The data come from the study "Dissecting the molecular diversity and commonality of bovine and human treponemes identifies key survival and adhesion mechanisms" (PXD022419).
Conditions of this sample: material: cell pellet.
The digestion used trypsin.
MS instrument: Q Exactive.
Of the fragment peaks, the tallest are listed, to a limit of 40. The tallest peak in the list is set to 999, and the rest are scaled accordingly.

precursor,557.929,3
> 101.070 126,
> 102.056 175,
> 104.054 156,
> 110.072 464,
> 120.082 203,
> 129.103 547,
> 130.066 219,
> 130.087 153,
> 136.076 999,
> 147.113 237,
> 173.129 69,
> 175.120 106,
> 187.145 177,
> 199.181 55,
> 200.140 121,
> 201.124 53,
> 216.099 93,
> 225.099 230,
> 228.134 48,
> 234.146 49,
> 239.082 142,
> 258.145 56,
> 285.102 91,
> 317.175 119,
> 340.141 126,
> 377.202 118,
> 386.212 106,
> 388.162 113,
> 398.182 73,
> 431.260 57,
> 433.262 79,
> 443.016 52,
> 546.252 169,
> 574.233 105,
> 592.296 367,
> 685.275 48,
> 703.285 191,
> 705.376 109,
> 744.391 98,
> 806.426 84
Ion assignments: 147.113 (y1), 377.202 (y3), 592.296 (y5), 705.376 (y6), 806.426 (y7), 225.099 (b2), 388.162 (b3), 703.285 (b5), 129.103 (y1-H2O), 130.087 (y1-NH3), 258.145 (y2-H2O), 130.066 (y2-NH3^2), 685.275 (b5-H2O), 173.129 (int LS-CO), 201.124 (int LS), 216.099 (int SQ), 101.070 (imm(Q)), 102.056 (imm(E)), 110.072 (imm(H)), 136.076 (imm(Y))
Leading candidate: HSYWEYTLSQTEK
Confidence: secure
PTMs: none; Molecular formula: C76H106N18O25; Intensity explained: 68%; Cleavages seen: 8 of 12; Protein match: FG-GAP repeat protein (TPHV1_20059, A0A0B7GVG0); Protein positions: 227-239; Residues the ladder does not order: H1-S2, W4-E5, S9-Q10, T11-E12